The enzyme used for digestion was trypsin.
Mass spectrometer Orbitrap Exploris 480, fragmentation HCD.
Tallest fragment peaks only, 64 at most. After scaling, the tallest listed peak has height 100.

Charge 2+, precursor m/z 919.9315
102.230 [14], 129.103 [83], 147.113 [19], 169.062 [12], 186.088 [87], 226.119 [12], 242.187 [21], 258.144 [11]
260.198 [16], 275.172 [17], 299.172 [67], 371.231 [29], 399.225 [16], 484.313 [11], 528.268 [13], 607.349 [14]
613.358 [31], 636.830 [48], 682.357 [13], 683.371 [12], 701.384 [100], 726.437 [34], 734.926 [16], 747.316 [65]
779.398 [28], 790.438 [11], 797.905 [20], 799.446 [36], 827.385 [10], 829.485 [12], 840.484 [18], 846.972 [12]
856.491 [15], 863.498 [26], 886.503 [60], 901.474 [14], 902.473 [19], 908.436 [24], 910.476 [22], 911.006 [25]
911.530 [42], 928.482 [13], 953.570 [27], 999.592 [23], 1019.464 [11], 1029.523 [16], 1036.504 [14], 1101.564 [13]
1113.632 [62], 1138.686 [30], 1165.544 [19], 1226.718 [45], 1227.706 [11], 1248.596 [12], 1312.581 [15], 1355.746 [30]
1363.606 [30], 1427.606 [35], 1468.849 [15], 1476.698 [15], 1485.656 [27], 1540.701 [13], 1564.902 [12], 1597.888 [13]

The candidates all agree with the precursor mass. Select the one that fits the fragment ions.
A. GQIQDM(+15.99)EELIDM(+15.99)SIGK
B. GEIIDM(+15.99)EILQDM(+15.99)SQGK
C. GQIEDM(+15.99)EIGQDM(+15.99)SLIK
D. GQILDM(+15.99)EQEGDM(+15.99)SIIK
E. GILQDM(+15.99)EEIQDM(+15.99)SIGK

D fits best. Series b and y, matched ions: 6 for A, 2 for B, 7 for C, 13 for D and 5 for E.

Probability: 0.99
Ions assigned: b2 (186.09); y1-H2O (129.10); b3 (299.17); y12 (1427.61); y12-CH4SO (1363.61); y7 (779.40); y8 (908.44); y1 (147.11); y10 (1165.54); y2 (260.20); y11 (1312.58); y13-CH4SO (1476.70); y5 (607.35); y9 (1036.50); y13 (1540.70); b2-NH3 (169.06); y9-NH3 (1019.46); y14 2+ (827.39)
Another precursor seems to contribute: IKELEINLGKPSLEQK, charge 2, m/z 920.04; its peaks: b2 (242.19); y2 (275.17); b3 (371.23); b4 (484.31); b5 (613.36); y6 (701.38); b6 (726.44); y7 (829.49); b7 (840.48); y8 (886.50); b8 (953.57); y9 (999.59); y10 (1113.63); b10 (1138.69); y11 (1226.72); y13 (1468.85); b14 (1564.90); y14 (1597.89)